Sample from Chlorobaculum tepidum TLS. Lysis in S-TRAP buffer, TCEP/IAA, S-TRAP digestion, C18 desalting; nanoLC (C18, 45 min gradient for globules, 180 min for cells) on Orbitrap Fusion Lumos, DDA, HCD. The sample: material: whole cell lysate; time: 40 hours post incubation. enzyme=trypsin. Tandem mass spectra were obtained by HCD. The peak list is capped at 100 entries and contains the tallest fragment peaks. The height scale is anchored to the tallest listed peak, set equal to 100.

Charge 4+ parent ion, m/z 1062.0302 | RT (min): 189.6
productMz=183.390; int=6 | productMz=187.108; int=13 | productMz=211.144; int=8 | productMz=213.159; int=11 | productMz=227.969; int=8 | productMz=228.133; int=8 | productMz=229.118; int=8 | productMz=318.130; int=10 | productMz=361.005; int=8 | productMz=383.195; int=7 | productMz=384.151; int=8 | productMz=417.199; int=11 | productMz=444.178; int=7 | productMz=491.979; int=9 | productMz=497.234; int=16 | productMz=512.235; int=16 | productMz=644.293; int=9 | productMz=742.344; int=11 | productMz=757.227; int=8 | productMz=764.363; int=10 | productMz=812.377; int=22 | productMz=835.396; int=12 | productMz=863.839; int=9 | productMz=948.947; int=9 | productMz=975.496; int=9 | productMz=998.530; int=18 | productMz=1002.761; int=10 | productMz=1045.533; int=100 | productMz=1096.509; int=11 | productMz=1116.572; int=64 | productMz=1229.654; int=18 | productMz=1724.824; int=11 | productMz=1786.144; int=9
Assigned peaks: 764.363 y6, 835.396 y7, 1045.533 y9, 1116.572 y10, 1229.654 y11, 318.130 b3, 417.199 b4, 975.496 b10, 644.293 b7-H2O, 187.108 internal SV, 211.144 internal LP, 228.133 internal NL, 229.118 internal VE, 383.195 internal PEGV, 384.151 internal PGDN, 497.234 internal PGDNL, 512.235 internal PEGVE
First choice: TTDVTGSVTLPEGVEM[+15.9949]VMPGDNLSIDVELIAPIAMEESLR [30%]; else TTDVTGSVTLPEGVEMVM[+15.9949]PGDNLSIDVELIAPIAMEESLR [30%]
The peaks do not settle the modification site.
Precursor neutral mass: 4244.092 Da